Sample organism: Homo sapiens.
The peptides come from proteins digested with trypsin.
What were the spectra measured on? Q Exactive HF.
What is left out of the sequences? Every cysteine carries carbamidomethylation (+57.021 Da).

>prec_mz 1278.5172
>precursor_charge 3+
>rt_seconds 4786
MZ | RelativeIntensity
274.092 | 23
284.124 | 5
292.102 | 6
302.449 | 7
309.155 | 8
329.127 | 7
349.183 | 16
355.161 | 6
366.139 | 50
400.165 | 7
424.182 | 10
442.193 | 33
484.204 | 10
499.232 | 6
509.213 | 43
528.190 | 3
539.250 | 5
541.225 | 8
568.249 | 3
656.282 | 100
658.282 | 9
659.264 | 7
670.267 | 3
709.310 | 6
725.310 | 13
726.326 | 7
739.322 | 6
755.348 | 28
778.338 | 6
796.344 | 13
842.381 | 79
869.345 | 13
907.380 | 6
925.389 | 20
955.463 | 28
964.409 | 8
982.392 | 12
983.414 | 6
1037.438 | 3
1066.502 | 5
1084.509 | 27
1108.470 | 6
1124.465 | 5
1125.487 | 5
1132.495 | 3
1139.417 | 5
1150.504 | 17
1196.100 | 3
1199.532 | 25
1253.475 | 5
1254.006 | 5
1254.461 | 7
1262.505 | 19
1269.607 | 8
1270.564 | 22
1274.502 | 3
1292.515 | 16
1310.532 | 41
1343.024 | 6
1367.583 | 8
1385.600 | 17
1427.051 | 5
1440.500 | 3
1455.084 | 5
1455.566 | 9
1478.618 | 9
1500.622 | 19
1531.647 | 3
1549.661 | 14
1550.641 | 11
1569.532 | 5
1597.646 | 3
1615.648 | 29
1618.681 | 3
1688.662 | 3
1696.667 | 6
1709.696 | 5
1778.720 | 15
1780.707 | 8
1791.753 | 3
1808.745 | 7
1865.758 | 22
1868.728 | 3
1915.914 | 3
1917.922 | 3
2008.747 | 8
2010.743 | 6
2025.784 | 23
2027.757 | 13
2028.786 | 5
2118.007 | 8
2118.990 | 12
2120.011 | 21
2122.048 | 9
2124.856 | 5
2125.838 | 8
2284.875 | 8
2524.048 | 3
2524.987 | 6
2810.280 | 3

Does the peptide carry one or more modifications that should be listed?
Modifications to report: none.

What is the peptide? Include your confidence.
ADPGTPGEAEGPACPAACVCSYDDDADELSVFCSSR (almost certain)

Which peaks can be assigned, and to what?
b3 = 284.12, PAC internal = 329.13, y3 = 349.18, PGEA internal = 355.16, ACPA internal = 400.17, b5-H2O = 424.18, b5 = 442.19, PGEAE internal = 484.20, PAACV internal = 499.23, y4 = 509.21, b6 = 539.25, PGEAEG internal = 541.23, y5 = 656.28, PAACVC internal = 659.26, b8 = 725.31, y6 = 755.35, b9-H2O = 778.34, b9 = 796.34, y7 = 842.38, b10-H2O = 907.38, b10 = 925.39, y8 = 955.46, b11-H2O = 964.41, y9-H2O = 1066.50, y9 = 1084.51, b13-H2O = 1132.50, b13 = 1150.50, y10 = 1199.53, y22-NH3^2 = 1254.01, y22^2 = 1262.51, y11 = 1270.56, b14-H2O = 1292.52, b14 = 1310.53, y12-H2O = 1367.58, y12 = 1385.60, y26^2 = 1455.08, b16 = 1478.62, y13 = 1500.62, b17-H2O = 1531.65, b17 = 1549.66, y14-H2O = 1597.65, y14 = 1615.65, y31^2 = 1696.67, b18 = 1709.70, y15 = 1778.72, b19 = 1808.75, y16 = 1865.76, y17-NH3 = 2008.75, y17 = 2025.78, y18 = 2124.86, y19 = 2284.88